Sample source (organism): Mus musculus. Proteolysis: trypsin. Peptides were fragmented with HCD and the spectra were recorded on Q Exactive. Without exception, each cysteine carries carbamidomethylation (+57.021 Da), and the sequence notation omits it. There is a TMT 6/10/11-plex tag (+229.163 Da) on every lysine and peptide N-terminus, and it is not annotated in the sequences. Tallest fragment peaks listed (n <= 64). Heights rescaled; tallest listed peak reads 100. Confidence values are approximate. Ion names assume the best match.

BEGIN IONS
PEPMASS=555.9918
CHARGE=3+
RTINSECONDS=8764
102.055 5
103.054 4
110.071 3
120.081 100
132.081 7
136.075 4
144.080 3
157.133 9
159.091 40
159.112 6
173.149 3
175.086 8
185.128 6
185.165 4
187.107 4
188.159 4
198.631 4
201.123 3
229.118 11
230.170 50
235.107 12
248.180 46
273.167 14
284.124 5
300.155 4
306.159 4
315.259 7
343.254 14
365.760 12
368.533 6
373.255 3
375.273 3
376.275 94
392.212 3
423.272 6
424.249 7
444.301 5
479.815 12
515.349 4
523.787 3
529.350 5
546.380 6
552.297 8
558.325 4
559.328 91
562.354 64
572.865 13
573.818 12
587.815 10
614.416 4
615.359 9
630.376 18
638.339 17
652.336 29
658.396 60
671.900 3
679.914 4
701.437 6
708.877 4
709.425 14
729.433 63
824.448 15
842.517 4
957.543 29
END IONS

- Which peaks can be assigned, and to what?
  120.08: imm(F), 157.13: internal-AL-CO, 159.09: imm(W), 185.13: internal-AL, 201.12: internal-LD-CO, 229.12: internal-LD, 230.17: tag ion, 273.17: y2-NH3^2+, 300.16: internal-ALD, 315.26: a1, 343.25: b1, 376.28: y1, 444.30: b2, 559.33: b3, 562.35: y2, 658.40: b4, 701.44: a5, 709.43: y3, 729.43: b5, 824.45: y4, 842.52: b6, 957.54: b7

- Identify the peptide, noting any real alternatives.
  1. ITDVALDFWK (99%)

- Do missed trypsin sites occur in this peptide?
  The peptide contains none.

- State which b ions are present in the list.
  b1, b2, b3, b4, b5, b6 and b7.

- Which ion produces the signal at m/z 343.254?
  The peak at m/z 343.254 comes from b1, that is, the first residue (I), charge 1+.

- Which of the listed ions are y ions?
  y1, y2, y3 and y4.